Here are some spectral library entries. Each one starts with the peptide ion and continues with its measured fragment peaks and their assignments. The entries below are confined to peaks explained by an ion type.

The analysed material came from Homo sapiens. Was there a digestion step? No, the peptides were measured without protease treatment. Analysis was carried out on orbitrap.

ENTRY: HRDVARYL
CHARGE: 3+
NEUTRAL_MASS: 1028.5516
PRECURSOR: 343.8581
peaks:
(72.082 56) [Imm-V]
(86.097 205) [Imm-L/I]
(88.040 22) [Imm-D]
(110.072 120) [Imm-H]
(132.102 37) [y1]
(136.076 100) [Imm-Y]
(147.587 29) [b2(2+)]
(359.690 50) [b6-NH3(2+)]
(368.205 22) [b6(2+)]
(409.194 198) [b3]
(451.265 31) [y3]
(522.304 61) [y4]
(621.371 34) [y5]
(718.370 21) [b6-NH3]
(892.499 122) [y7]
(1029.558 1000) [parent]
//
Assignment confidence: almost certain